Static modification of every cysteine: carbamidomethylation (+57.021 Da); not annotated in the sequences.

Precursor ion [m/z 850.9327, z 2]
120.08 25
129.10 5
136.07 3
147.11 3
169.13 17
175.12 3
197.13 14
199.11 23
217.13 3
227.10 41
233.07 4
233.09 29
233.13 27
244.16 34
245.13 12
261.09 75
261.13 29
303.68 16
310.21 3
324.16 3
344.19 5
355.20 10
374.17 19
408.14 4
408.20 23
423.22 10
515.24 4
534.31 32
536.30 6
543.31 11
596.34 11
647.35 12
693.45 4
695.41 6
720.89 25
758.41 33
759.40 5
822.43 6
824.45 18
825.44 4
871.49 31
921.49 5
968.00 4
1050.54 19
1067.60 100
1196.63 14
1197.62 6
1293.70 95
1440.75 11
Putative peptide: MEFPEPVISQAVEPK
Estimated confidence: 0.99
Modified residues: none | Calculated monoisotopic mass: 1699.8491 Da | Precursor error: +1.0 ppm | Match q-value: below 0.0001 | Precursor neutral mass: 1699.851 Da | Stretches of unproven order: M1-E2, P6-V7, S9-Q10, A11-E13
Fragment assignments: [(120.08, "imm(F)"), (129.10, "y1-H2O"), (147.11, "y1"), (169.13, "int PV-CO"), (197.13, "int PV"), (199.11, "int PE-CO"), (217.13, "int FP-CO"), (227.10, "int PE"), (233.09, "a2"), (244.16, "y2"), (245.13, "int FP"), (261.09, "b2"), (310.21, "int PVI"), (324.16, "int PEP"), (355.20, "y3-H2O"), (374.17, "int EFP"), (423.22, "int PEPV"), (534.31, "y10++"), (536.30, "int PEPVI"), (543.31, "y5"), (596.34, "int PVISQA"), (647.35, "y12++"), (720.89, "y13++"), (758.41, "y7"), (871.49, "y8"), (1067.60, "y10"), (1196.63, "y11"), (1293.70, "y12"), (1440.75, "y13")]

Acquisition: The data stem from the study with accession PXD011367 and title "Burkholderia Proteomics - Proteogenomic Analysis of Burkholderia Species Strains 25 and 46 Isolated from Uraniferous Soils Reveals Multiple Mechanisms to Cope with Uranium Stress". The analysed material came from Burkholderia sp. H5.7(2011). Cleaved with trypsin. The measurements were made on Q Exactive.